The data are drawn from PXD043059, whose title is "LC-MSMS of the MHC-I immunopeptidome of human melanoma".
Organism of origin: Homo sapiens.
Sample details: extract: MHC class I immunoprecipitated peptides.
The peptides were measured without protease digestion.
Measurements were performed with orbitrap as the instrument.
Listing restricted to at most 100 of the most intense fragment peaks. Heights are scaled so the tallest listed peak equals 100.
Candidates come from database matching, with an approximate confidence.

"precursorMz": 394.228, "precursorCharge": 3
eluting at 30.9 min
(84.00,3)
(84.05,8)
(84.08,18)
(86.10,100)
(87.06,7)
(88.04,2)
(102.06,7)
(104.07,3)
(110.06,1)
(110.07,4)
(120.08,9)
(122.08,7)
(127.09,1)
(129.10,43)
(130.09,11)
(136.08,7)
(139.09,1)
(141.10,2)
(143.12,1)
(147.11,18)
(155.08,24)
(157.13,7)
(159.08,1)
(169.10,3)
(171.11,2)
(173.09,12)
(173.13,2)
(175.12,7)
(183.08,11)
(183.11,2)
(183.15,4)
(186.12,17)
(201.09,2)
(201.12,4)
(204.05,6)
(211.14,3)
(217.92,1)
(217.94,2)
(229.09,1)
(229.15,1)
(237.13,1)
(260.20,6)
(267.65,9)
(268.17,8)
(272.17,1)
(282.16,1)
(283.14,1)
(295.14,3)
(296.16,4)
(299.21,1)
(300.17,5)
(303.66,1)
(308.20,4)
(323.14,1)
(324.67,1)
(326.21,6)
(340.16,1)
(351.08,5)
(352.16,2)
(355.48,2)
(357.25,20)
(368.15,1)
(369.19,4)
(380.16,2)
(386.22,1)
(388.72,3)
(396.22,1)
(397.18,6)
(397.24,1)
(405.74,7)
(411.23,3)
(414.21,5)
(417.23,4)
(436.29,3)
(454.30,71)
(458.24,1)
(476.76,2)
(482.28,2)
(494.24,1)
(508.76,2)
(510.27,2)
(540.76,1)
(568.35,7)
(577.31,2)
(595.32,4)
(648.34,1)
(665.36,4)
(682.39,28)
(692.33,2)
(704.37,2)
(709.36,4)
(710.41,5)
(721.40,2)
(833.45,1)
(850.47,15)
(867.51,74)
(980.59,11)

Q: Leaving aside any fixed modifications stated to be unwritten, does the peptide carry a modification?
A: The answer is no.

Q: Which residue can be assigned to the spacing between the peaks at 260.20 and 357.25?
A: Gap: 97.05 | Match: proline (P) | Residue mass: 97.05

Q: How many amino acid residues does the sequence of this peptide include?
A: 11 amino acid residues.

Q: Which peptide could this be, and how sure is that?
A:
  EAIGKNNPPLK, 0.99

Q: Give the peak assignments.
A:
imm. E-H2O 84.05
imm. K-NH3 84.08
imm. L/I 86.10
imm. N 87.06
a1 102.06
y1-H2O 129.10
y1-NH3 130.09
internal IG-CO 143.12
y1 147.11
internal IG 171.11
a2 173.09
b2-H2O 183.08
internal PL-CO 183.15
internal GK 186.12
b2 201.09
internal PL 211.14
internal NN 229.09
y2 260.20
b3-H2O 296.16
internal IGK 299.21
internal GKN 300.17
internal PPL 308.20
y3 357.25
y7-NH3(2+) 397.24
y7(2+) 405.74
internal GKNN 414.21
y4-H2O 436.29
y4 454.30
y9-NH3(2+) 482.28
y5 568.35
b6-H2O 595.32
y6-NH3 665.36
y6 682.39
b7-H2O 709.36
y8-NH3 850.47
y8 867.51
y9 980.59